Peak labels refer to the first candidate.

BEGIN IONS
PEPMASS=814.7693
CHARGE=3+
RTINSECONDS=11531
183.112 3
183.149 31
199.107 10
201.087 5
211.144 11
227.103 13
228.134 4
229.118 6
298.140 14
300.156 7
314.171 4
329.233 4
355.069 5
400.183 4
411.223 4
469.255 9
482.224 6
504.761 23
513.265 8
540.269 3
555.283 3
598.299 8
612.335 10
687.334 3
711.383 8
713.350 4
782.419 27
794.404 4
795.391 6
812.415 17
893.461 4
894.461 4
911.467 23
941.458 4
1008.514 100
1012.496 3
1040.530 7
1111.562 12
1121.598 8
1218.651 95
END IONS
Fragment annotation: y3 +FFR at 469.26, y4 +E at 598.30, y5 +L at 711.38, y6 +A at 782.42, y8 +PE at 1008.51, y8^2 at 504.76, y9 +L at 1121.60, y10 +P at 1218.65, b6 at 612.34, b8 +AE at 812.42, b10 +VE at 1040.53, b11 +A at 1111.56, b5-NH3 at 482.22, b8-H2O at 794.40, b8-NH3 at 795.39, b9-NH3 at 894.46, internal LP-CO at 183.15, internal PE-CO at 199.11, internal AE at 201.09, internal LP at 211.14, internal PE at 227.10, internal LN at 228.13, internal EV at 229.12, internal PEA at 298.14, internal AEV at 300.16, internal IAE at 314.17, internal DGLN at 400.18, internal EALP at 411.22, internal PEALE at 540.27, internal PEALEF at 687.33
Shortlist:
#1 VDGLNIAEVEALPLPEALEFFR: almost certain, 99%
Modified residues: none | Molecular formula: C113H176N26O34 | Theoretical neutral mass: 2441.2842 Da | Precursor mass error: +0.8 ppm | Matched intensity: 88% | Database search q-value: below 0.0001

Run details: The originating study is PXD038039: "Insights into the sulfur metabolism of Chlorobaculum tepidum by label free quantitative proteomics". The sample derives from Chlorobaculum tepidum TLS. Conditions of this sample: material: whole cell lysate; time: 40 hours post incubation. Enzyme: trypsin. Note that fragmentation was by HCD.